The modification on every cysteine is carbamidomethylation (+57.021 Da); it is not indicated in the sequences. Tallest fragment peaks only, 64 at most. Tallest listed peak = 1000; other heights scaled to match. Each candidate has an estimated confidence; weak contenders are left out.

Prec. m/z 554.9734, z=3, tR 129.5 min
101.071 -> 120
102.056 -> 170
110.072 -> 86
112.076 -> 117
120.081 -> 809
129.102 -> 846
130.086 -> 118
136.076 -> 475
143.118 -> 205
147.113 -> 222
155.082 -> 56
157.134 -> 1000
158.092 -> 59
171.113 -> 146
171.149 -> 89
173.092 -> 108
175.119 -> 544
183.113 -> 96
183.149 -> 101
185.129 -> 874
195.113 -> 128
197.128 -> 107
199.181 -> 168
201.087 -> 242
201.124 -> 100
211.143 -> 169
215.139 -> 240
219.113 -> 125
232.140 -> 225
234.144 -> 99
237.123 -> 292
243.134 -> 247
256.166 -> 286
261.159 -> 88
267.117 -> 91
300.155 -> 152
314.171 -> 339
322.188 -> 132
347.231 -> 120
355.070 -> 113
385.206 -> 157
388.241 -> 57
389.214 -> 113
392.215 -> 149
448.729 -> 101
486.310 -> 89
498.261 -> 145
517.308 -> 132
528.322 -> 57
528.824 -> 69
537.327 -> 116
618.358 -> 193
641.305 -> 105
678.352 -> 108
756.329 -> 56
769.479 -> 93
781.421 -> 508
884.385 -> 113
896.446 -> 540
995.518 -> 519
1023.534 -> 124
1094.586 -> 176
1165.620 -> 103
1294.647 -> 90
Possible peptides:
1) IAALEAVVDYTKVDR (prob. 0.99)
Mods: none
Calculated mass: 1661.8988 Da
Mass error: -0.3 ppm
Share of listed intensity explained: 58%
Protein: Transcription initiation factor TFIID subunit 2 (TAF2, Q6P1X5)
Protein positions: 888-902
Neutral mass: 1661.898 Da
Stretches of unproven order: I1-A2, L4-E5, V13-D14
Matched peaks:
102.056 → imm E
136.076 → imm Y
143.118 → internal-AV-CO
157.134 → a2+
158.092 → y1-NH3+
171.113 → internal-AV
173.092 → internal-EA-CO
175.119 → y1+
185.129 → b2+
195.113 → y3++
201.087 → internal-EA
215.139 → internal-LE-CO
243.134 → internal-LE
256.166 → b3+
300.155 → internal-EAV
314.171 → internal-ALE
385.206 → internal-AALE
389.214 → y3+
448.729 → y7++
498.261 → y8++
517.308 → y4+
618.358 → y5+
781.421 → y6+
896.446 → y7+
995.518 → y8+
1094.586 → y9+
1165.620 → y10+

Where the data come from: The origin of the sample is Homo sapiens. Experimental condition: strain: HUVEC (primary human umbilical vein endothelial cells); material: endothelial cells; treatment: interleukin 1-beta; extract: nuclear protein fraction; method: label-free DDA, Q Exactive. Proteins were cut into peptides with trypsin. Frag. method: HCD.